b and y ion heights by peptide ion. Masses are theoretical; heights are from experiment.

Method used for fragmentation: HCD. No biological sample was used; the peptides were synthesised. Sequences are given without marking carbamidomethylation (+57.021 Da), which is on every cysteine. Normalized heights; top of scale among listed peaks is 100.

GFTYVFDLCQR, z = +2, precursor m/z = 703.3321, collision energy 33
  175.119; 100 = y(1)
  205.097; 28 = b(2)
  303.178; 19 = y(2)
  306.145; 30 = b(3)
  463.208; 12 = y(3)
  576.292; 42 = y(4)
  691.319; 27 = y(5)
  838.388; 88 = y(6)
  937.456; 65 = y(7)
  1100.519; 20 = y(8)

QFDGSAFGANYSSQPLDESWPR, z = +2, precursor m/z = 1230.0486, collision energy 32
  175.119; 12 = y(1)
  272.172; 59 = y(2)
  276.134; 11 = b(2)
  391.161; 6 = b(3)
  448.183; 3 = b(4)
  458.251; 23 = y(3)
  535.215; 6 = b(5)
  545.283; 23 = y(4)
  606.252; 9 = b(6)
  651.310; 1 = y(11)++
  674.326; 34 = y(5)
  753.320; 5 = b(7)
  789.353; 21 = y(6)
  810.342; 2 = b(8)
  825.381; 1 = y(14)++
  881.379; 5 = b(9)
  902.437; 4 = y(7)
  995.422; 4 = b(10)
  999.489; 100 = y(8)
  1127.548; 16 = y(9)
  1158.485; 3 = b(11)
  1214.580; 15 = y(10)
  1245.517; 3 = b(12)
  1301.612; 31 = y(11)
  1332.549; 1 = b(13)
  1460.608; 1 = b(14)
  1464.675; 14 = y(12)
  1578.718; 21 = y(13)
  1649.755; 6 = y(14)
  1670.745; 1 = b(16)
  1706.777; 27 = y(15)
  1785.771; 1 = b(17)
  1853.845; 13 = y(16)
  1924.882; 2 = y(17)

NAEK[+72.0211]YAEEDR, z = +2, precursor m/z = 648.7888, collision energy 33
  175.119; 21 = y(1)
  186.087; 25 = b(2)
  290.146; 13 = y(2)
  315.130; 19 = b(3)
  391.669; 1 = y(6)++
  419.188; 13 = y(3)
  491.727; 4 = y(7)++
  515.246; 6 = b(4)
  548.231; 21 = y(4)
  556.249; 2 = y(8)++
  619.268; 59 = y(5)
  678.309; 1 = b(5)
  782.332; 100 = y(6)
  982.448; 55 = y(7)
  1111.490; 45 = y(8)
  1122.459; 1 = b(9)
  1182.527; 3 = y(9)

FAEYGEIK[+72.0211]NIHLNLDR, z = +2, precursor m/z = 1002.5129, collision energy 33
  175.119; 46 = y(1)
  219.113; 75 = b(2)
  290.146; 12 = y(2)
  348.155; 55 = b(3)
  403.230; 14 = y(3)
  497.775; 1 = y(8)++
  511.219; 5 = b(4)
  517.273; 46 = y(4)
  568.240; 7 = b(5)
  597.833; 10 = y(9)++
  630.357; 51 = y(5)
  654.375; 9 = y(10)++
  697.283; 14 = b(6)
  718.896; 3 = y(11)++
  744.380; 1 = b(12)++
  747.407; 9 = y(12)++
  767.416; 100 = y(6)
  810.367; 5 = b(7)
  828.939; 13 = y(13)++
  880.500; 35 = y(7)
  893.460; 6 = y(14)++
  928.979; 4 = y(15)++
  994.543; 82 = y(8)
  1010.483; 6 = b(8)
  1124.526; 3 = b(9)
  1194.659; 100 = y(9)
  1237.610; 4 = b(10)
  1307.743; 48 = y(10)
  1374.669; 6 = b(11)
  1436.786; 18 = y(11)
  1487.753; 3 = b(12)
  1493.807; 65 = y(12)
  1601.796; 2 = b(13)
  1656.870; 20 = y(13)
  1785.913; 6 = y(14)
  1829.907; 2 = b(15)

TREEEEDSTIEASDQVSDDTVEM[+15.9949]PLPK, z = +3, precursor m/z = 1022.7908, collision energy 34
  147.113; 19 = y(1)
  244.166; 94 = y(2)
  454.302; 34 = y(4)
  889.353; 44 = b(7)
  930.496; 32 = y(8)
  1077.433; 49 = b(9)
  1160.550; 29 = y(10)
  1190.517; 90 = b(10)
  1247.582; 100 = y(11)
  1319.560; 56 = b(11)
  1346.651; 37 = y(12)
  1390.597; 46 = b(12)

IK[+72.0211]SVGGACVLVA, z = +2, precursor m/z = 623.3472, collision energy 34
  189.123; 84 = y(2)
  302.207; 6 = y(3)
  307.679; 4 = b(6)++
  314.207; 37 = b(2)
  343.198; 77 = b(7)++
  401.239; 20 = b(3)
  500.308; 27 = b(4)
  557.329; 19 = b(5)
  614.351; 51 = b(6)
  685.388; 100 = b(7)

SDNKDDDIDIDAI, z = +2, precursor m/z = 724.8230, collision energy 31
  132.102; 48 = y(1)
  203.066; 17 = b(2)
  203.139; 35 = y(2)
  317.109; 3 = b(3)
  318.166; 13 = y(3)
  395.646; 3 = b(7)++
  431.250; 4 = y(4)
  445.204; 10 = b(4)
  452.188; 2 = b(8)++
  509.702; 29 = b(9)++
  560.231; 9 = b(5)
  566.244; 3 = b(10)++
  623.757; 5 = b(11)++
  659.276; 1 = b(12)++
  659.361; 1 = y(6)
  675.258; 12 = b(6)
  790.285; 47 = b(7)
  903.369; 38 = b(8)
  1004.442; 2 = y(9)
  1018.396; 100 = b(9)
  1131.480; 4 = b(10)
  1132.537; 2 = y(10)
  1246.507; 15 = b(11)
  1317.544; 1 = b(12)